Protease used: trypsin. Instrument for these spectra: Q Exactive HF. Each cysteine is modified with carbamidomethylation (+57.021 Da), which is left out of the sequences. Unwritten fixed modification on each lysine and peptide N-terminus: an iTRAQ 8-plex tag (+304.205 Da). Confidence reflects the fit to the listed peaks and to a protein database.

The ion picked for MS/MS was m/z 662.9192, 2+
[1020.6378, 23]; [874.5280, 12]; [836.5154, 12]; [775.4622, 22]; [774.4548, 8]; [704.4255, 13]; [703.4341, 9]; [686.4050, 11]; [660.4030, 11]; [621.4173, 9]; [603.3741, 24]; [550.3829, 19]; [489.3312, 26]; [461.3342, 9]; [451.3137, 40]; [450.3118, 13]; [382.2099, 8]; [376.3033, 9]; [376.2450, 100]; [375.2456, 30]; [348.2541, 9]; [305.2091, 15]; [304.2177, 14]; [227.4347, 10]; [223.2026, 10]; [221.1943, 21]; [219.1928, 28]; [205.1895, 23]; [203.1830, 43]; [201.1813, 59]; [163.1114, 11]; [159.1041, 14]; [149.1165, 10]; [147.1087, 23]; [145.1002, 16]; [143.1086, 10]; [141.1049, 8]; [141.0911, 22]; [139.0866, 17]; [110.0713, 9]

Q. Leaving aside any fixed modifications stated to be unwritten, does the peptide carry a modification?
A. No, none to report.

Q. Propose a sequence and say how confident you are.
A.
1) AINTAVK, confident, 99%

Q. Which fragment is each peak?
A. 376.2450 is b1, 451.3137 is y1, 489.3312 is b2, 603.3741 is b3, 775.4622 is b5, 550.3829 is y2, 305.2091 is cleaved tag, 704.4255 is b4, 836.5154 is y5, 874.5280 is b6, 686.4050 is b4-18, 621.4173 is y3, 461.3342 is a2, 348.2541 is a1

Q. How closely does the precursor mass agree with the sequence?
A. The error is -7.3 ppm, given a calculated m/z of 662.9241.

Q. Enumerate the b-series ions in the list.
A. b1, b2, b3, b4, b5 and b6.